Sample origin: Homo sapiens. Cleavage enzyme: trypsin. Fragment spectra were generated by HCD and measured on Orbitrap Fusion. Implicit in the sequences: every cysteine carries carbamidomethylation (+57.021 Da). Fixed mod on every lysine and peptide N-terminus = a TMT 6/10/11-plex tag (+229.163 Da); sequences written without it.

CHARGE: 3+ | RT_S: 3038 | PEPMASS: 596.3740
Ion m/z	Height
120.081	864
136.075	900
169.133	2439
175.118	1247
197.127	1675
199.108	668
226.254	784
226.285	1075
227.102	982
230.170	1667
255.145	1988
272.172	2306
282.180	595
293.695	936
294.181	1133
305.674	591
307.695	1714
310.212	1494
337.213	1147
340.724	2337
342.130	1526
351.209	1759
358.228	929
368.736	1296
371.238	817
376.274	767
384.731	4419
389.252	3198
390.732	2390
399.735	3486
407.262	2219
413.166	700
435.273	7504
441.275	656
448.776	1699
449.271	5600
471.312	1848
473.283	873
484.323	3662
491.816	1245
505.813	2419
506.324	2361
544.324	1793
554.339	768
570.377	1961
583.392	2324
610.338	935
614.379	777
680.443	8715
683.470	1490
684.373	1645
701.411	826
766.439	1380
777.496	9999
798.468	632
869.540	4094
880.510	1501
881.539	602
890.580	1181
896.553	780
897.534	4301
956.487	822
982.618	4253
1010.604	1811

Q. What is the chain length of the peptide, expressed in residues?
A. Peptide length = 14 residues.

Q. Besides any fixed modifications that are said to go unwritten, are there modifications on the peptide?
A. Nope.

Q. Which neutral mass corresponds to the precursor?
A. 1786.100 Da, from (m/z − 1.00728) × 3.

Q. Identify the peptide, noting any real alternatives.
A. RVESPVLPPVLVPR, 99%

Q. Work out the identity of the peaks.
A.
ion	m/z
internal-PV-CO	169.133
y1+	175.118
internal-PV	197.127
whole tag	230.170
y2-NH3+	255.145
y2+	272.172
internal-PPV	294.181
b3++	307.695
internal-PVL	310.212
y6++	340.724
b4++	351.209
y3+	371.238
y7++	389.252
b5-H2O++	390.732
b5++	399.735
internal-PVLP	407.262
b6++	449.271
y4+	484.323
b7++	505.813
b8++	554.339
y5+	583.392
b3+	614.379
y6+	680.443
b4+	701.411
y7+	777.496
b5+	798.468
a6+	869.540
b6-NH3+	880.510
y8+	890.580
b6+	897.534
a7+	982.618
b7+	1010.604